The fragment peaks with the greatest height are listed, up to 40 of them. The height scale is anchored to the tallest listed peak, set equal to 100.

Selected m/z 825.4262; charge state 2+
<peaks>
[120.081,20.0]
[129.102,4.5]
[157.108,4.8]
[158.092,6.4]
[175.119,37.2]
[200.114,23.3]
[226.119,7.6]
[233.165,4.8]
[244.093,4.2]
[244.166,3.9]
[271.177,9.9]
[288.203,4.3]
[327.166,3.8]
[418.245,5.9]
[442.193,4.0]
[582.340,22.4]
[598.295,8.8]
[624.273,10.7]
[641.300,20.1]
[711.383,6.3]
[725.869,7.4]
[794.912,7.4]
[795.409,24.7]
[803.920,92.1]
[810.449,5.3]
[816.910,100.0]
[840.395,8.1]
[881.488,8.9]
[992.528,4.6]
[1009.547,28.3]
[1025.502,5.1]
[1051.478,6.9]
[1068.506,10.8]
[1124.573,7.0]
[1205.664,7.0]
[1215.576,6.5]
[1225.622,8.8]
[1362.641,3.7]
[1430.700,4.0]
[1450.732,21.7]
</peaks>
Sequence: (+43.01)-RPQTDQAVEFFIR
ID confidence: almost certain, 99%
Modified residues: carbamylation on the N-terminus; Molecular formula: C73H112N22O22; Calculated mass: 1648.8322 Da; Mass error: +3.4 ppm; Protein: Stromal membrane-associated protein 1 (SMAP1, Q8IYB5); Species: Homo sapiens
Assigned peaks:
120.081: F immonium
157.108: y_1-H2O
158.092: y_1-NH3
175.119: y_1
200.114: b_1
226.119: internal PQ
244.093: internal DQ
271.177: y_2-NH3
288.203: y_2
327.166: internal PQT
418.245: y_3-NH3
442.193: internal PQTD
582.340: y_4
624.273: b_5-NH3
641.300: b_5
711.383: y_5
725.869: y_12(2+)
810.449: y_6
816.910: p-NH3(2+)
840.395: b_7
881.488: y_7
992.528: y_8-NH3
1009.547: y_8
1051.478: b_9-NH3
1068.506: b_9
1124.573: y_9
1215.576: b_10
1225.622: y_10
1362.641: b_11
1450.732: y_12

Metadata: In terms of species, the sample is from Homo sapiens. For digestion, trypsin was used. Fragmentation | HCD.